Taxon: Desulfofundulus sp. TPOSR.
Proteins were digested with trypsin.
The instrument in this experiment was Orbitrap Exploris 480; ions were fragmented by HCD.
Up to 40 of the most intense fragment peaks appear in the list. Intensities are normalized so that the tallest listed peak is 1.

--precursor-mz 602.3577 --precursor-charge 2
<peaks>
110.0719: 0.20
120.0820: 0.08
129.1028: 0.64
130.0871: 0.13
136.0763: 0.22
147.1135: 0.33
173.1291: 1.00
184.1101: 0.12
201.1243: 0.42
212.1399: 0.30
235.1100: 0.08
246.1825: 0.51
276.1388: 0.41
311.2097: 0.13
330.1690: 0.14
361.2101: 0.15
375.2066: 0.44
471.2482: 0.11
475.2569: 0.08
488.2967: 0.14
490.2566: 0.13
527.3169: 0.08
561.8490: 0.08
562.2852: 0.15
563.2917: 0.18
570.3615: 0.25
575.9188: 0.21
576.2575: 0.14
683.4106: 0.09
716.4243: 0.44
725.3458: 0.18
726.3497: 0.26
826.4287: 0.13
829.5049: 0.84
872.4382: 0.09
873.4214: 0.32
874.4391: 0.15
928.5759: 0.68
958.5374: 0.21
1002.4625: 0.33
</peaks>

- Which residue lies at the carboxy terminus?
  Lysine, symbol K.

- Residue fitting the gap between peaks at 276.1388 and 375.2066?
  gap=99.0678; residue=valine (V); residue mass=99.0684

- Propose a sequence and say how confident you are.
  M[Oxidation]KVILLEDVK
Chance of being right: 99%
Other candidates: none in contention

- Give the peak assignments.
  y1-H2O 129.1028
y1-NH3 130.0871
y1 147.1135
b2-CH4SO 212.1399
y2 246.1825
b2 276.1388
b3-CH4SO 311.2097
y3 361.2101
b3 375.2066
LLED internal 471.2482
b4 488.2967
y4 490.2566
p-CH4SO²⁺ 570.3615
y6 716.4243
y7 829.5049
y8 928.5759
b8 958.5374